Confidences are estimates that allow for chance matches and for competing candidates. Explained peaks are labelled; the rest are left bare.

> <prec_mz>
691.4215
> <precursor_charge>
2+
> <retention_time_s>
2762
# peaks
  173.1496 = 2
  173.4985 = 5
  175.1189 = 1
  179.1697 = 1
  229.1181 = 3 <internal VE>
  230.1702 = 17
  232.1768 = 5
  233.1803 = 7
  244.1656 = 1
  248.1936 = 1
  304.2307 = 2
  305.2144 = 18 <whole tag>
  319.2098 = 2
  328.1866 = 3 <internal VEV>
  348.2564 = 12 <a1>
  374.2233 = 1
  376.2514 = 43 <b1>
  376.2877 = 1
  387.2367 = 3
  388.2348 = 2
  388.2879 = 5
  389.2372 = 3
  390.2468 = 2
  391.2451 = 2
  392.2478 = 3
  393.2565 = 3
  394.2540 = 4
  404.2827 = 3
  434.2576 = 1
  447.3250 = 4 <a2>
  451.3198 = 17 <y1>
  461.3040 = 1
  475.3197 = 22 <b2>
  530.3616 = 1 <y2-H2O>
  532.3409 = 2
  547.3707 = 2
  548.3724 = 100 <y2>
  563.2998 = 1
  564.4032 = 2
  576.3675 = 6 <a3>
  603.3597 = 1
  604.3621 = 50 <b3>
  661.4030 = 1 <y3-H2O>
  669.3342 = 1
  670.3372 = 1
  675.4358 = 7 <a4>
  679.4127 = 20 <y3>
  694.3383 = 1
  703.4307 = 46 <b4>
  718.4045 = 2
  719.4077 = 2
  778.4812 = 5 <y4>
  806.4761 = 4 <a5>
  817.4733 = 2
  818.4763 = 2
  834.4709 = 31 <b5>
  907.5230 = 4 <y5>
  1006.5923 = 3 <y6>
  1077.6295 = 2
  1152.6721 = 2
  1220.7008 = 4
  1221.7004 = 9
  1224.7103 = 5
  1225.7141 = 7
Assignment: (+304.21)-AVEVMPK(+304.21)
Chance of being right: 0.99
Also possible: none
Calculated monoisotopic mass: 1380.8296 Da; Precursor error: -0.8 ppm; Intensity explained: 76%; Bonds covered: 6 of 6; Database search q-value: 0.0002; Neutral mass: 1380.828 Da; Residues whose order the peaks leave open: none

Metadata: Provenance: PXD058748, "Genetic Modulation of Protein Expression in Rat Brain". Species of origin: Rattus norvegicus. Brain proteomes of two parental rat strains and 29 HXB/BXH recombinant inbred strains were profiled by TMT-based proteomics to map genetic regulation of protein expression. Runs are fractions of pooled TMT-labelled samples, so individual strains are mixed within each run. Sample details: material: whole brain. Protein cleavage by trypsin. Measured on Orbitrap Fusion (HCD).